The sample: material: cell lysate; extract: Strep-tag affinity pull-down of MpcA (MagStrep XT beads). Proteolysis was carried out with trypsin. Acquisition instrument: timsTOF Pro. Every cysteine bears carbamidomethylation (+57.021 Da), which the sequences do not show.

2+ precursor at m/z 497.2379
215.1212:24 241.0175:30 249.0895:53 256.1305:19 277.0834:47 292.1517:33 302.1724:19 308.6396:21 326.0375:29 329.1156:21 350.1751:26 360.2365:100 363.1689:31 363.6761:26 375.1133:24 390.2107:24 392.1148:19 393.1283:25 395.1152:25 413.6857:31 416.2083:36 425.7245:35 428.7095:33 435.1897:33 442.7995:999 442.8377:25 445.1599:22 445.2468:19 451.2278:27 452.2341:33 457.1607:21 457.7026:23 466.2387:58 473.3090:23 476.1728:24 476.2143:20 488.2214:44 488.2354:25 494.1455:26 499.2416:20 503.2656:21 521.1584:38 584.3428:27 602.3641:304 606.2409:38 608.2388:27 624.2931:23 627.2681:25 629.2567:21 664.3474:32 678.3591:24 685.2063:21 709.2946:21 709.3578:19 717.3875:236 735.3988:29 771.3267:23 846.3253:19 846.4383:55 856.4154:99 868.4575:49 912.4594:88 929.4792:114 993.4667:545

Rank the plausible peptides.
  M[Oxidation]EDEIGKR: 0.99

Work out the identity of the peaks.
249.09 → a2
277.08 → b2
360.24 → y3
392.11 → b3
457.16 → b4-CH4SO
488.24 → prec-H2O(2+)
521.16 → b4
584.34 → y5-H2O
602.36 → y5
627.27 → b6-CH4SO
717.39 → y6
846.44 → y7
993.47 → prec

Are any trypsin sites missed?
1; cleavage was missed after K7.

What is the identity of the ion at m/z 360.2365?
At m/z 360.2365: y3, corresponding to the last 3 residues (GKR), charge 1+.

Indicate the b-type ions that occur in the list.
b2, b3 and b4.

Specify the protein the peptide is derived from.
Chaperone protein ClpB (clpB, Q57B27), residues 562 to 569.